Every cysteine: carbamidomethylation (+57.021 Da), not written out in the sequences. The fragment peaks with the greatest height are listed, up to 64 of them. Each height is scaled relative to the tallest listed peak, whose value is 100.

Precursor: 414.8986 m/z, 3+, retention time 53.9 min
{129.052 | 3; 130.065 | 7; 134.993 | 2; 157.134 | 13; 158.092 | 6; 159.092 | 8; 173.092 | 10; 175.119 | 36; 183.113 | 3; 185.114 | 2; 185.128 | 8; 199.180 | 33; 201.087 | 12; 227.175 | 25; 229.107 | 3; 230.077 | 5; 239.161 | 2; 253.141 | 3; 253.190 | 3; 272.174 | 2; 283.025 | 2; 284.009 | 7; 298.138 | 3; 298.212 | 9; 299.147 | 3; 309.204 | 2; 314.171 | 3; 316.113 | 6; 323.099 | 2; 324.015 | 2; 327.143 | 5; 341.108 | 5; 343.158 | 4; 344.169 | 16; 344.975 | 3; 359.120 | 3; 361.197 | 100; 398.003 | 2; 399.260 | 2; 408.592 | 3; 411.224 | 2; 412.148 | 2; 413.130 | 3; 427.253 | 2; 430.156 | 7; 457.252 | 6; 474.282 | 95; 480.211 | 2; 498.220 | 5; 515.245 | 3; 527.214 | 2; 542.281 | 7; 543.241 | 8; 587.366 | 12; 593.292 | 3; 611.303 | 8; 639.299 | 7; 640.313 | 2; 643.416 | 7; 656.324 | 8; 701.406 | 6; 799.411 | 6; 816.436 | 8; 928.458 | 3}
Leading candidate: ILAEDNLLWR
Conf.: 0.99
Mods: none
Molecular formula: C57H91N15O16
Calculated monoisotopic mass: 1241.6768 Da
Intensity explained: 81%
Backbone bonds with an ion: 8 of 9
From protein: F-box/WD repeat-containing protein 7 (FBXW7, Q969H0)
Protein's organism: Homo sapiens
Observed mass: 1241.674 Da
Peak assignments:
175.119,y1
361.197,y2
474.282,y3
587.366,y4
701.406,y5
816.436,y6
227.175,b2
298.212,b3
427.253,b4
542.281,b5
656.324,b6
158.092,y1-NH3
344.169,y2-NH3
457.252,y3-NH3
799.411,y6-NH3
928.458,y7-NH3
639.299,b6-NH3
199.180,a2
399.260,a4
157.134,int LA-CO
173.092,int AE-CO
185.128,int LA
201.087,int AE
230.077,int DN
314.171,int LAE
316.113,int AED
341.108,int EDN-H2O
343.158,int DNL
359.120,int EDN
430.156,int AEDN
159.092,Imm-W

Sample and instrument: This one is from Homo sapiens. Protein cleavage by trypsin. Peptides were fragmented with HCD.